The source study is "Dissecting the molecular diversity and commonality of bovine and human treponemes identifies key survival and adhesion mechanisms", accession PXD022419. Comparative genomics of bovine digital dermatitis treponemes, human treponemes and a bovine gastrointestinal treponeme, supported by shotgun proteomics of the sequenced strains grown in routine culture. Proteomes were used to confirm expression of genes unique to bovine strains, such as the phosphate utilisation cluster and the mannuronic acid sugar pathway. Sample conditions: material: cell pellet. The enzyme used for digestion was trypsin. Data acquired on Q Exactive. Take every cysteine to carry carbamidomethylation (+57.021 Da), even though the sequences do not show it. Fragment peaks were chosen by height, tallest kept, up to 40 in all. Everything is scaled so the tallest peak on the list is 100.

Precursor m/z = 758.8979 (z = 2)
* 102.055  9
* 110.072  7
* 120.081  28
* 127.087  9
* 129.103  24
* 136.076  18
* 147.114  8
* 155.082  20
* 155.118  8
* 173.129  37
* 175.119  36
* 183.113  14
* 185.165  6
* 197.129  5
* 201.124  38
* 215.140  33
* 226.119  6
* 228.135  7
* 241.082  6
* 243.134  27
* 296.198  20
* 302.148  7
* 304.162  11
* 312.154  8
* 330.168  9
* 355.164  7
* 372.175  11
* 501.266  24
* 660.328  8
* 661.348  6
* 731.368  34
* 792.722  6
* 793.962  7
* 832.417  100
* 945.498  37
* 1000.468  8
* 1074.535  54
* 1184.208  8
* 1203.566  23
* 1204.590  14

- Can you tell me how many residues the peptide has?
  13 residues in total.

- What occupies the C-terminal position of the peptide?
  Arginine, i.e. R.

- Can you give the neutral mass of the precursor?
  Take the m/z, subtract 1.00728, multiply what remains by 2, and you get 1515.781 Da.

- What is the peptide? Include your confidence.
  #1 LSLEEITANIEER	very strong

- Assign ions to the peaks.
  102.055 [immonium E], 173.129 [a2], 175.119 [y1], 183.113 [b2-H2O], 197.129 [internal IT-H2O], 201.124 [b2], 215.140 [internal IT], 228.135 [internal NI], 243.134 [internal LE], 296.198 [b3-H2O], 304.162 [y2], 312.154 [internal SLE-H2O], 330.168 [internal SLE], 372.175 [internal LEE], 660.328 [y5], 731.368 [y6], 832.417 [y7], 945.498 [y8], 1074.535 [y9], 1203.566 [y10]